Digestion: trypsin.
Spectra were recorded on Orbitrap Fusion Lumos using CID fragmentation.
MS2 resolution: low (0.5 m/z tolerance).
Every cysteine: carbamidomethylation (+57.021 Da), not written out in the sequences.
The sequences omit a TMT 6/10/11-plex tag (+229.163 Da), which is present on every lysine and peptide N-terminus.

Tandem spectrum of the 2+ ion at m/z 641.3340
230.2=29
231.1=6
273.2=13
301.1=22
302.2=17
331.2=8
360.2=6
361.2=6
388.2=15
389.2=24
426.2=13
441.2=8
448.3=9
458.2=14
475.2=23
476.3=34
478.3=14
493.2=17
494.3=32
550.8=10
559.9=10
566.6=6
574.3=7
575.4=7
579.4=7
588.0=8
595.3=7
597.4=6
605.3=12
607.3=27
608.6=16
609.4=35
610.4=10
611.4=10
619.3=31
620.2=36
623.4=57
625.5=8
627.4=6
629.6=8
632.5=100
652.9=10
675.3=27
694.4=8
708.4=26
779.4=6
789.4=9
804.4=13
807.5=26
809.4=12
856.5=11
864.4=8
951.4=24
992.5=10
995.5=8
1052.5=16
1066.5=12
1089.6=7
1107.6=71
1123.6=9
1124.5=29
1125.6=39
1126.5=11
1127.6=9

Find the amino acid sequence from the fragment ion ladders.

The neutral mass of the precursor (m/z 641.3340, 2+) is 1280.653 Da.

y series, reading in from the C-terminus, initial value water plus a proton (19.018):
y? 475.2: +456.2 = a gap that fits K(+229.16) + V (order open)
y? 574.3: +99.1 = V
y? 675.3: +101.0 = T
y? 804.4: +129.1 = E
y? 951.4: +147.0 = F
Final y -> MH+: 330.3 = T with the terminal +229.16

b series read N-terminus first; origin at a proton (1.007):
b1 331.2: +330.2 = T with the terminal +229.16
b2 478.3: +147.1 = F
b3 607.3: +129.0 = E
b4 708.4: +101.1 = T
b5 807.5: +99.1 = V
b6 864.4: +56.9 = G
b7 992.5: +128.1 = Q
b8 1107.6: +115.1 = D
From the end of the b ladder to the whole peptide (MH+, less water): 156.1 = R

The peptide matched here is TFETVGQDR; its mass is calculated as 1280.656 Da.

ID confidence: 99%
Annotated peaks:
273.2,y2-17
331.2,b1
458.2,y4-17
475.2,y4
476.3,y8^2
478.3,b2
574.3,y5
579.4,a3
607.3,b3
632.5,precursor-18^2
675.3,y6
708.4,b4
779.4,a5
789.4,b5-18
804.4,y7
807.5,b5
864.4,b6
951.4,y8
992.5,b7
1089.6,b8-18
1107.6,b8